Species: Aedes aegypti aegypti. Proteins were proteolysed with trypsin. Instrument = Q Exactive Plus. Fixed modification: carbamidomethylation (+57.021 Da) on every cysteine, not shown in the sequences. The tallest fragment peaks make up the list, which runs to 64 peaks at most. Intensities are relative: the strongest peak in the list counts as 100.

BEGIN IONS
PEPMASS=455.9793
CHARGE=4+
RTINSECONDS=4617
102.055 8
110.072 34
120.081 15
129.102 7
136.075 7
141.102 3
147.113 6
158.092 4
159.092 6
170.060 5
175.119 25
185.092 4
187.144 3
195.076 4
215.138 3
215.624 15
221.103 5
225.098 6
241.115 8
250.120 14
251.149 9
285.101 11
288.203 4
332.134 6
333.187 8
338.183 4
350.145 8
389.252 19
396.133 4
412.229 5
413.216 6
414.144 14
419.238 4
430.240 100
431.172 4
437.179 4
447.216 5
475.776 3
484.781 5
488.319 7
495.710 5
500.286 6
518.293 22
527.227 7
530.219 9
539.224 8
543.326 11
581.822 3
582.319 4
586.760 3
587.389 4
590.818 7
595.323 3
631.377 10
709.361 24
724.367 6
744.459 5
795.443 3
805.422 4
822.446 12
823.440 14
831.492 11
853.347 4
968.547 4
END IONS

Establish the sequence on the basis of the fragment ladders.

The precursor at m/z 455.9793, charge 4+, has a neutral mass of 1819.888 Da.

With water plus a proton (19.018) as the starting point, the y ladder from the C-terminus reads:
y1 175.119: +156.101 = R
y2 288.203: +113.084 = L/I
y3 389.252: +101.049 = T
y4 518.293: +129.041 = E
y5 631.377: +113.084 = L/I
y6 744.459: +113.082 = L/I
y7 831.492: +87.033 = S
y8 968.547: +137.055 = H
Gap from the last y ion to MH+: 852.35 = a stretch that the mass alone does not identify

The b series is read from the N-terminus and starts from a proton (1.007):
b2 285.101: +284.094 = a mass that would fit H + M(+15.99)
b3 414.144: +129.043 = E
b4 527.227: +113.083 = L/I
b? 853.347: +326.120 = a gap consistent with Y + Y

What the steps support is {284.094}EL{326.120}HSLLETLR; they leave the rest open. Mass does not tell L from I, so L stands for either.

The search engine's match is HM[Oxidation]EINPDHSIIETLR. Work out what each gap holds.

- HM[Oxidation]: calculated 284.094, observed 284.094
- NPD: calculated 326.123, observed 326.120
Total: 1819.889 Da calculated, 1819.888 Da from the precursor.

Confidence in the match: 99%
Peak assignments: immonium E (102.055), immonium H (110.072), y1-NH3 (158.092), y1 (175.119), b2-CH4SO (221.103), b2 (285.101), y2 (288.203), int(HSI) (338.183), b3-CH4SO (350.145), y3 (389.252), b3-H2O (396.133), b3 (414.144), int(PDHS) (437.179), y8-H2O(2+) (475.776), y8(2+) (484.781), b8(2+) (495.710), y4-H2O (500.286), y4 (518.293), b4 (527.227), b9-H2O(2+) (530.219), b9(2+) (539.224), b10-H2O(2+) (586.760), y10(2+) (590.818), y5 (631.377), y6 (744.459), y7 (831.492), b7 (853.347), y8 (968.547)